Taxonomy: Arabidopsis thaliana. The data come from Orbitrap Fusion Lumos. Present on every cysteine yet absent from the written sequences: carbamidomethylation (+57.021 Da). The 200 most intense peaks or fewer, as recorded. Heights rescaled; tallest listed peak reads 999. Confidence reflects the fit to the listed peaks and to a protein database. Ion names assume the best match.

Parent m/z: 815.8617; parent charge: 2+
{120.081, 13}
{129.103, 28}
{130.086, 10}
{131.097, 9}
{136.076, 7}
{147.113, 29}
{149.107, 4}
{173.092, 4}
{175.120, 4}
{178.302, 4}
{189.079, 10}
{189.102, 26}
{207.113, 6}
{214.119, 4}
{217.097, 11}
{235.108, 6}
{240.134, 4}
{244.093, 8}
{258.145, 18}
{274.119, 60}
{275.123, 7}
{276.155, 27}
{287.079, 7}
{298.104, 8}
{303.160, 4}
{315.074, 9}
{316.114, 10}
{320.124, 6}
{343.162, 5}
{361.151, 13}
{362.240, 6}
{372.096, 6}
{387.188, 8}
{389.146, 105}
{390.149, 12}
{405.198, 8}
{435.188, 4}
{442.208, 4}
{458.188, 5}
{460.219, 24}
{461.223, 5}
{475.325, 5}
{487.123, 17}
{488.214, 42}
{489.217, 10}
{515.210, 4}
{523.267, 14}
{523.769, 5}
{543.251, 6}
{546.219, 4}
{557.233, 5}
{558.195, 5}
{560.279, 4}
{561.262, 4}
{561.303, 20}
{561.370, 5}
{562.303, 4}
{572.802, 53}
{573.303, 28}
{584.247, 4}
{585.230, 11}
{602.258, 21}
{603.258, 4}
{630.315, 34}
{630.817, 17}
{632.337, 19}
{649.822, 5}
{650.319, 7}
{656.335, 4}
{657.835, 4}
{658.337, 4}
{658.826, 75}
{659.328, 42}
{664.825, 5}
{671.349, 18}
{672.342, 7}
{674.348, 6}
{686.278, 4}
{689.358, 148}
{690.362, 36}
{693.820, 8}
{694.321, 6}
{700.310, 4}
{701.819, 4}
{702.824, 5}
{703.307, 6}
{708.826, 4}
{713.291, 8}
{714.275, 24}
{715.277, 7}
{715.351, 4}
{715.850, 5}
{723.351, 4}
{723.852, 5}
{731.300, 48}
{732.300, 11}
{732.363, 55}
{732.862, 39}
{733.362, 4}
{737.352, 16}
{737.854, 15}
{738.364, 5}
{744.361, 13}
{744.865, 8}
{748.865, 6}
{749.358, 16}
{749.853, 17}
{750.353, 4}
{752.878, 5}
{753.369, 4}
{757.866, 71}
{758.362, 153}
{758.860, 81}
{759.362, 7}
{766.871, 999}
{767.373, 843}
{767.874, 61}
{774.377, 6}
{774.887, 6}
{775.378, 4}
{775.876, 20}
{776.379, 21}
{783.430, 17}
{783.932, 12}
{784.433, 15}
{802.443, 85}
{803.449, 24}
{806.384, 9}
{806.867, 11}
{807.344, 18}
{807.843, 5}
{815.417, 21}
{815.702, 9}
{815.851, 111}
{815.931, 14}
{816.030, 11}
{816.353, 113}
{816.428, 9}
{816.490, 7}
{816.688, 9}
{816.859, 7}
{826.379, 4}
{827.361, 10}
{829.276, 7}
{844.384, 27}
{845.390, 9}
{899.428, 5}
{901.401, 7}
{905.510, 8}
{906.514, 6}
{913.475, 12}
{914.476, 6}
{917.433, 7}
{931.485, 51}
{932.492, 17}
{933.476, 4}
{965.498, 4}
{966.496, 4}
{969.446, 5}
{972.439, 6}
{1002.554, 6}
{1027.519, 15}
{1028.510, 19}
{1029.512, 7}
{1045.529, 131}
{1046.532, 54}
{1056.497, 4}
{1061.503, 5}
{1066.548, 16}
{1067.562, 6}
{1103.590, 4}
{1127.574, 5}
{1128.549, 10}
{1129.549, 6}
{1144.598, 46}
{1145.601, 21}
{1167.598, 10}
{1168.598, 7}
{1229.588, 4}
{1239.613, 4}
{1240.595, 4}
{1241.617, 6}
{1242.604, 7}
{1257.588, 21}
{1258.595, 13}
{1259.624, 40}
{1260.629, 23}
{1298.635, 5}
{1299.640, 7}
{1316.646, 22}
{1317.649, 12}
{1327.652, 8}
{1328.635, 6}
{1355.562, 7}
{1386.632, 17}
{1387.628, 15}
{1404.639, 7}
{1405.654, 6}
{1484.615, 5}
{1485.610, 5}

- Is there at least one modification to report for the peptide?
  Yes, record phosphorylation on S1.

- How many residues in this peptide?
  Residue count: 14.

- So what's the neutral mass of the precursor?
  1629.709 Da, where the mass equals 2 times (m/z − 1.00728).

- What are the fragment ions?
  147.113,y1 +K
276.155,y2 +E
405.198,y3 +E
561.303,y4 +R
632.337,y5 +A
689.358,y6 +G
802.443,y7 +I
931.485,y8 +E
1045.529,y9 +N
523.267,y9++
1144.598,y10 +V
572.802,y10++
1259.624,y11 +D
630.315,y11++
1316.646,y12 +G
658.826,y12++
732.363,y13++ +F
315.074,b2 +S[+79.9663]F
372.096,b3 +G
487.123,b4 +D
829.276,b7 +VNE
1355.562,b12
1484.615,b13 +E
129.103,y1-H2O
130.086,y1-NH3
258.145,y2-H2O
387.188,y3-H2O
671.349,y6-H2O
913.475,y8-H2O
1027.519,y9-H2O
1028.510,y9-NH3
1127.574,y10-NH3
1241.617,y11-H2O
1242.604,y11-NH3
1298.635,y12-H2O
649.822,y12-H2O++
650.319,y12-NH3++
723.351,y13-H2O++
723.852,y13-NH3++
217.097,b2-H3PO4
274.119,b3-H3PO4
389.146,b4-H3PO4
488.214,b5-H3PO4
602.258,b6-H3PO4
731.300,b7-H3PO4
844.384,b8-H3PO4
901.401,b9-H3PO4
972.439,b10-H3PO4
1128.549,b11-H3PO4
1257.588,b12-H3PO4
1386.632,b13-H3PO4
693.820,b13-H3PO4++
287.079,a2
766.871,p-H3PO4++
807.344,p-NH3++
815.851,p++
214.119,internal VN
244.093,internal NE
320.124,internal FGD
343.162,internal VNE
458.188,internal DVNE
120.081,immonium F
275.123,b3-H3PO4 isotope
390.149,b4-H3PO4 isotope
489.217,b5-H3PO4 isotope
523.769,y9++ isotope
562.303,y4 isotope
573.303,y10++ isotope
603.258,b6-H3PO4 isotope
630.817,y11++ isotope
659.328,y12++ isotope
672.342,y6-H2O isotope
690.362,y6 isotope
694.321,b13-H3PO4++ isotope
732.300,b7-H3PO4 isotope
732.862,y13++ isotope
733.362,y13++ 2nd isotope
767.373,p-H3PO4++ isotope
767.874,p-H3PO4++ 2nd isotope
803.449,y7 isotope
807.843,p-NH3++ isotope
816.353,p++ isotope
845.390,b8-H3PO4 isotope
914.476,y8-H2O isotope
932.492,y8 isotope
1029.512,y9-NH3 isotope
1046.532,y9 isotope
1129.549,b11-H3PO4 isotope
1145.601,y10 isotope
1258.595,b12-H3PO4 isotope
1260.629,y11 isotope
1299.640,y12-H2O isotope
1317.649,y12 isotope
1387.628,b13-H3PO4 isotope
1485.610,b13 isotope

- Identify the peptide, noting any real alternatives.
  1. S[+79.9663]FGDVNEIGAREEK (very high)

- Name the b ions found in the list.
  b2, b3, b4, b7, b12 and b13.

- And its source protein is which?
  Probable clathrin assembly protein At4g32285 (At4g32285, Q8S9J8), residues 207 to 220.